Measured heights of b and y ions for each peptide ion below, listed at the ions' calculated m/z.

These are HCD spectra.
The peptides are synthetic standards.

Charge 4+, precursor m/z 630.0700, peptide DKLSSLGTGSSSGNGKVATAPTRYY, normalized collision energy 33
'182.08' '66' (y1)
'244.13' '14' (b2)
'350.18' '43' (y5²⁺)
'357.21' '10' (b3)
'385.70' '6' (y6²⁺)
'444.25' '6' (b4)
'501.25' '6' (y3)
'531.28' '16' (b5)
'602.29' '25' (y4)
'606.30' '10' (y18³⁺)
'613.83' '5' (y11²⁺)
'644.36' '10' (b6)
'699.35' '100' (y5)
'699.36' '100' (y13²⁺)
'701.38' '15' (b7)
'742.88' '23' (y14²⁺)
'770.38' '22' (y6)
'786.39' '26' (y15²⁺)
'802.43' '9' (b8)
'829.91' '11' (y16²⁺)
'858.42' '10' (y17²⁺)
'871.43' '22' (y7)
'942.47' '25' (y8)
'1041.54' '15' (y9)

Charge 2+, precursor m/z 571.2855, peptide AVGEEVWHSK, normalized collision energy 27
'147.11' '3' (y1)
'171.11' '53' (b2)
'228.13' '10' (b3)
'234.14' '14' (y2)
'328.68' '1' (y5²⁺)
'357.18' '6' (b4)
'371.20' '18' (y3)
'393.20' '3' (y6²⁺)
'457.72' '3' (y7²⁺)
'486.23' '72' (y8²⁺)
'498.23' '1' (b9²⁺)
'535.77' '28' (y9²⁺)
'557.28' '27' (y4)
'585.29' '4' (b6)
'656.35' '15' (y5)
'771.37' '2' (b7)
'785.39' '22' (y6)
'908.43' '4' (b8)
'914.44' '7' (y7)
'971.46' '100' (y8)
'995.46' '1' (b9)
'1070.53' '1' (y9)

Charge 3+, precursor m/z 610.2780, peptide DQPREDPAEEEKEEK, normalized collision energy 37
'147.11' '47' (y1)
'244.09' '58' (b2)
'276.16' '39' (y2)
'405.20' '19' (y3)
'533.29' '25' (y4)
'544.76' '20' (y9²⁺)
'626.29' '30' (b5)
'662.34' '26' (y5)
'741.32' '100' (b6)
'791.38' '32' (y6)
'793.37' '49' (y13²⁺)
'909.41' '30' (b8)
'920.42' '32' (y7)

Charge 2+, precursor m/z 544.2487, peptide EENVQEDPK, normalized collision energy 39
'147.11' '24' (y1)
'244.17' '100' (y2)
'259.09' '4' (b2)
'373.14' '15' (b3)
'616.29' '15' (y5)

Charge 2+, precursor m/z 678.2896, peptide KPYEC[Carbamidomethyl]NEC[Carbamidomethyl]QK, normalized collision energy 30
'226.15' '4' (b2)
'275.17' '3' (y2)
'389.22' '3' (b3)
'435.20' '3' (y3)
'564.24' '2' (y4)
'614.24' '10' (y9²⁺)
'678.29' '100' (y5)
'678.29' '100' (b5)
'792.33' '3' (b6)
'921.38' '5' (b7)
'1081.41' '7' (b8)
'1130.42' '6' (y8)
'1227.48' '7' (y9)

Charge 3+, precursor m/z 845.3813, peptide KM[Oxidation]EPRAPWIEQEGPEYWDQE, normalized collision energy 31
'148.06' '34' (y1)
'276.12' '51' (y2)
'329.67' '3' (b5²⁺)
'365.19' '3' (b6²⁺)
'391.15' '36' (y3)
'405.18' '11' (b3)
'413.72' '3' (b7²⁺)
'506.76' '14' (b8²⁺)
'563.30' '23' (b9²⁺)
'577.23' '20' (y4)
'627.82' '21' (b10²⁺)
'658.33' '4' (b5)
'691.85' '27' (b11²⁺)
'729.37' '10' (b6)
'740.29' '7' (y5)
'756.37' '37' (b12²⁺)
'784.88' '48' (b13²⁺)
'833.41' '6' (b14²⁺)
'897.93' '100' (b15²⁺)
'979.46' '74' (b16²⁺)
'1012.50' '10' (b8)
'1023.41' '6' (y8)
'1072.50' '23' (b17²⁺)
'1125.59' '15' (b9)
'1130.00' '20' (y18²⁺)
'1130.01' '20' (b18²⁺)
'1194.04' '4' (b19²⁺)
'1254.63' '11' (b10)
'1382.69' '6' (b11)
'1511.73' '8' (b12)
'1568.75' '5' (b13)

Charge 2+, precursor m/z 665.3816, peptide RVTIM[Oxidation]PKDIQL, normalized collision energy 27
'132.10' '2' (y1)
'256.18' '4' (b2)
'260.16' '28' (y2)
'357.22' '4' (b3)
'373.24' '8' (y3)
'470.31' '21' (b4)
'479.26' '31' (b8²⁺)
'535.80' '40' (b9²⁺)
'599.83' '52' (b10²⁺)
'616.37' '2' (y5)
'617.34' '100' (b5)
'713.42' '28' (y6)
'842.49' '19' (b7)
'860.45' '5' (y7)
'957.52' '31' (b8)
'1070.60' '37' (b9)

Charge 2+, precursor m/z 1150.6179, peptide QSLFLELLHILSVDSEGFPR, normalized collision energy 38
'175.12' '59' (y1)
'216.10' '27' (b2)
'272.17' '23' (y2)
'329.18' '39' (b3)
'476.26' '56' (y4)
'692.34' '100' (y6)
'718.38' '9' (b6)
'807.36' '7' (y7)
'831.46' '6' (b7)
'906.43' '10' (y8)
'993.46' '39' (y9)
'1106.55' '70' (y10)
'1219.63' '53' (y11)
'1356.69' '71' (y12)
'1469.77' '20' (y13)
'1582.86' '8' (y14)

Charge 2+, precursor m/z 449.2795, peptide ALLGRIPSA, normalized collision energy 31
'177.09' '1' (y2)
'185.13' '26' (b2)
'274.14' '14' (y3)
'298.21' '1' (b3)
'355.23' '1' (b4)
'357.22' '5' (y7²⁺)
'361.24' '1' (b7²⁺)
'387.22' '1' (y4)
'404.76' '1' (b8²⁺)
'413.76' '1' (y8²⁺)
'511.34' '7' (b5)
'543.32' '2' (y5)
'600.35' '55' (y6)
'624.42' '6' (b6)
'713.43' '100' (y7)
'808.50' '1' (b8)
'826.51' '2' (y8)

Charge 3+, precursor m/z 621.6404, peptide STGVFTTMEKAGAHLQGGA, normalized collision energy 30
'147.08' '7' (y2)
'189.09' '59' (b2)
'204.10' '6' (y3)
'246.11' '22' (b3)
'327.17' '5' (y7²⁺)
'332.16' '28' (y4)
'345.18' '13' (b4)
'445.24' '10' (y5)
'455.25' '4' (y10²⁺)
'582.30' '15' (y6)
'585.29' '12' (y12²⁺)
'635.81' '18' (y13²⁺)
'653.34' '6' (y7)
'686.34' '32' (y14²⁺)
'710.36' '20' (y8)
'759.87' '100' (y15²⁺)
'781.40' '22' (y9)
'809.41' '17' (y16²⁺)
'830.41' '7' (b16²⁺)
'837.92' '90' (y17²⁺)
'888.44' '7' (y18²⁺)
'909.49' '16' (y10)
'1038.53' '13' (y11)
'1169.57' '13' (y12)
'1270.62' '11' (y13)